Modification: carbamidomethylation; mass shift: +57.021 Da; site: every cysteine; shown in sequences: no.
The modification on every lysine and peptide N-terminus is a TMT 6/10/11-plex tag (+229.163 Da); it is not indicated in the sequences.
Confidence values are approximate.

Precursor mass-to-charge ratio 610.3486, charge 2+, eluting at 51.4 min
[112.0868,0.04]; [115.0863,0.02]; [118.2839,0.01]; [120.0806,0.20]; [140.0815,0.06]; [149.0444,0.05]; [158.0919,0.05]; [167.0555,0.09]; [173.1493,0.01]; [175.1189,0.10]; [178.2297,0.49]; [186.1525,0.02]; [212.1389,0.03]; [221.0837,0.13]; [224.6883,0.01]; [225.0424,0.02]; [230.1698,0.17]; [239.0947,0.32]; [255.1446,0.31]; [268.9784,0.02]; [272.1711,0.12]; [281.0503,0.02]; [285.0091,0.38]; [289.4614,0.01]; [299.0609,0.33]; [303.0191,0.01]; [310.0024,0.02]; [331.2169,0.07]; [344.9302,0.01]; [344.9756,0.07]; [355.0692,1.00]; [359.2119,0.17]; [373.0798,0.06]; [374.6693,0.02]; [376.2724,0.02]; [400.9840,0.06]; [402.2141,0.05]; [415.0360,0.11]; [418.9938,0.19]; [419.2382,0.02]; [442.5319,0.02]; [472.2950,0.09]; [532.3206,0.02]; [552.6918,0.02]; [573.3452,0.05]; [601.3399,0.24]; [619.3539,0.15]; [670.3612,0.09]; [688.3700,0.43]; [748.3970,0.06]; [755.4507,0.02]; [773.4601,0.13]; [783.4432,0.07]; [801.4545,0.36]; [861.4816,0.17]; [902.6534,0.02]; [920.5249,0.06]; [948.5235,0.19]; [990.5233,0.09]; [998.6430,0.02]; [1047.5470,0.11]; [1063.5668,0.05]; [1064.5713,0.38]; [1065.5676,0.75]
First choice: ELESLFPR
Assignment confidence: confident, 99%
Elemental formula: C53[13C]4H91N12[15N]O16
Calculated mass: 1218.6811 Da
Precursor error: +1.2 ppm
Intensity explained: 40%
Bonds covered: 7 of 7
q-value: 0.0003
Order not fixed by the main ion series: none
Annotated peaks:
immonium R-NH3 112.0868
immonium F 120.0806
y1-NH3 158.0919
y1 175.1189
tag ion 230.1698
y2-NH3 255.1446
y2 272.1711
a1 331.2169
b1 359.2119
y3-NH3 402.2141
y3 419.2382
b2 472.2950
y4 532.3206
a3 573.3452
b3 601.3399
y5 619.3539
b4-H2O 670.3612
b4 688.3700
y6 748.3970
a5 773.4601
b5-H2O 783.4432
b5 801.4545
y7 861.4816
a6 920.5249
b6 948.5235

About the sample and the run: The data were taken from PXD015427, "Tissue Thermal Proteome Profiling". The material is from Rattus norvegicus. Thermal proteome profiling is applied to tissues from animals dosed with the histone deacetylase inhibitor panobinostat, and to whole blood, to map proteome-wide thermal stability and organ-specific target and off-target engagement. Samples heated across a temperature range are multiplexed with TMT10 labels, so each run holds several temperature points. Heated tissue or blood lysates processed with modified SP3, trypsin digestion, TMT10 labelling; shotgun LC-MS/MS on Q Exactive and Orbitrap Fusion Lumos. Peptides were generated by digestion with trypsin. Dissociation method: HCD.